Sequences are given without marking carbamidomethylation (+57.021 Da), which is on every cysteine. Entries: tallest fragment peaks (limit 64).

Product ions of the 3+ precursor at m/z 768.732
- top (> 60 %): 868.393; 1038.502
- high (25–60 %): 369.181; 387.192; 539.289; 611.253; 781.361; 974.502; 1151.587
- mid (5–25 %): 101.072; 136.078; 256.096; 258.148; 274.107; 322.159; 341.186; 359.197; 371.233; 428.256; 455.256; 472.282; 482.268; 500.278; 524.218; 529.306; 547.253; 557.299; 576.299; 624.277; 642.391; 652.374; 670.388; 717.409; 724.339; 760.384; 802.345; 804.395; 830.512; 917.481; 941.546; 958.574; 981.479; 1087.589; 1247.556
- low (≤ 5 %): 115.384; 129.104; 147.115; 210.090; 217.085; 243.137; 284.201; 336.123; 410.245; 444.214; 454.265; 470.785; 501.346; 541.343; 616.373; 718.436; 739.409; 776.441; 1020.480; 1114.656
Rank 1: DGYVEHTPYQGVQLTDAGLLK, probability 90%
Cleavages seen: 10 of 20 | Protein match: Manganese transport regulator (RAK27_06355, A0AAW9K1T2) | Organism: Carnobacterium maltaromaticum | Precursor neutral mass: 2303.174 Da | Order taken from the database: D1-Y3, V4-T7, P8-Q10, A17-L20
Peaks accounted for: 101.072 = imm(Q), 129.104 = y1-H2O, 136.078 = imm(Y), 147.115 = y1, 336.123 = b3, 470.785 = y9-H2O²⁺, 501.346 = y5, 616.373 = y6, 624.277 = b11²⁺, 717.409 = y7, 802.345 = b7, 830.512 = y8, 941.546 = y9-NH3, 958.574 = y9, 1114.656 = y11, 1247.556 = b11

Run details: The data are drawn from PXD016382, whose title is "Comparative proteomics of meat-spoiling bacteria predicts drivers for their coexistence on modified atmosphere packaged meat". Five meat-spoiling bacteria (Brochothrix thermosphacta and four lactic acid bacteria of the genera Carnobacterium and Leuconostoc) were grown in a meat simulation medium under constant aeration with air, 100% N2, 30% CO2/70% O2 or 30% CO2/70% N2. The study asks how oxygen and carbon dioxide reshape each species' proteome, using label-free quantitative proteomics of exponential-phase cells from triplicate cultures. Recorded for this sample: material: bacterial cells; medium: meat simulation medium; time: exponential growth phase. The sample was digested using trypsin. Instrument: Q Exactive HF-X, HCD.